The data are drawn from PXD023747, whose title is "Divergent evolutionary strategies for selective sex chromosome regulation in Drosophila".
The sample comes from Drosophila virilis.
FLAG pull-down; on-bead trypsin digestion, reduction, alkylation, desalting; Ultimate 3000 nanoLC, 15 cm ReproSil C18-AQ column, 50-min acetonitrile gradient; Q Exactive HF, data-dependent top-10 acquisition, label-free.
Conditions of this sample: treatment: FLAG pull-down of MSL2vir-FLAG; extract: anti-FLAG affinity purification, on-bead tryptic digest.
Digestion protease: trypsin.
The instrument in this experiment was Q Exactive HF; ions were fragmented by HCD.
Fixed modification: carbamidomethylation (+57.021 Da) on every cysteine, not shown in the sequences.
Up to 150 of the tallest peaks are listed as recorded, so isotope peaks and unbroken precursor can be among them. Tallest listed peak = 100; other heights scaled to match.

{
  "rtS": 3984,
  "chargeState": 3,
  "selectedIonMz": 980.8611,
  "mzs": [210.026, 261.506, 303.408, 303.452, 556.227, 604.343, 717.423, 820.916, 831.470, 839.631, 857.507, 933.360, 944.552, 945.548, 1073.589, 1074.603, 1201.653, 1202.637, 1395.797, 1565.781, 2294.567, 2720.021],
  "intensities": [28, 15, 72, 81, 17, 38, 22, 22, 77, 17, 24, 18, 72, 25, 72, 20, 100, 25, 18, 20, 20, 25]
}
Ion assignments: 604.343 (y6), 717.423 (y7), 831.470 (y8), 944.552 (y9), 1073.589 (y10), 1201.653 (y11), 857.507 (b8), 820.916 (b15 2+), 556.227 (internal PEEAE), 945.548 (y9 13C)
Assignment: VITSNTKLPEEAELDVQELNLSSAALR
ID confidence: high, 90%
Mods: none
Formula: C126H214N34O46
Explained intensity: 57%
Protein's organism: Drosophila virilis
Order not fixed by the main ion series: V1-L8, P9-D15, S22-R27